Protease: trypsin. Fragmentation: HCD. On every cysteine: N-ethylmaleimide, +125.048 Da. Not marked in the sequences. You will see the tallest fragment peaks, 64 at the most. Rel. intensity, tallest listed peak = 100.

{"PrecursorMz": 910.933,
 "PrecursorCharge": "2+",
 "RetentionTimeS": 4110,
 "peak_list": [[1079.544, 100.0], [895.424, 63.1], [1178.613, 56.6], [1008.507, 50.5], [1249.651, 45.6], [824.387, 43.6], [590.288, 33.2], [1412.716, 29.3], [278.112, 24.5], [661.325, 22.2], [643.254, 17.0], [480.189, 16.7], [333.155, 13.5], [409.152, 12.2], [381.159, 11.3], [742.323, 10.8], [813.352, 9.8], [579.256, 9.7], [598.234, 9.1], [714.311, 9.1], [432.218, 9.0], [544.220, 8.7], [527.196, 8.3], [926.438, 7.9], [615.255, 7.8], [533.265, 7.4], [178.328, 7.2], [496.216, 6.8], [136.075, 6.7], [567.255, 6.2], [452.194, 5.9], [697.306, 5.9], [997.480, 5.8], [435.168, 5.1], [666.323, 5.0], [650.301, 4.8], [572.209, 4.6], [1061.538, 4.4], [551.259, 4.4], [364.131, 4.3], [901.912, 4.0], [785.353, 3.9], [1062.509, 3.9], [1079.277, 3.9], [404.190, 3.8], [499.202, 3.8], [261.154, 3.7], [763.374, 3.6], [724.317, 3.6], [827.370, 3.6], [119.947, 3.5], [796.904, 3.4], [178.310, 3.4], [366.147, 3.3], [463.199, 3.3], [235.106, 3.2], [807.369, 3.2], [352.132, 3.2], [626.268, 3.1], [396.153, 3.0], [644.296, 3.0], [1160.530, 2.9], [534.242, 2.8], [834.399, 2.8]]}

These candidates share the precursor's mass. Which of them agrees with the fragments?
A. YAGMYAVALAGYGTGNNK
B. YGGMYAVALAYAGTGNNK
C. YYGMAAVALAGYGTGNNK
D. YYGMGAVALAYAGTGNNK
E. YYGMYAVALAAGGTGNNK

B, peptide YGGMYAVALAYAGTGNNK.

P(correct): 99%
Ions assigned: {"y11+": 1079.544, "y9+": 895.424, "y12+": 1178.613, "y10+": 1008.507, "y13+": 1249.651, "y8+": 824.387, "y6+": 590.288, "y14+": 1412.716, "b3+": 278.112, "y7+": 661.325, "b6+": 643.254, "b4+": 409.152, "a4+": 381.159, "b7+": 742.323, "b8+": 813.352, "y4+": 432.218, "a5+": 544.220, "b9+": 926.438, "a6+": 615.255, "y5+": 533.265, "imm. Y": 136.075, "b10+": 997.480, "b5+": 572.209, "y11-H2O+": 1061.538, "y11-NH3+": 1062.509, "y2+": 261.154, "y15-H2O++": 763.374, "b7-H2O+": 724.317, "internal-MYA": 366.147, "internal-YA": 235.106, "y8-NH3+": 807.369, "internal-GMY": 352.132, "y7-NH3+": 644.296, "b11+": 1160.530}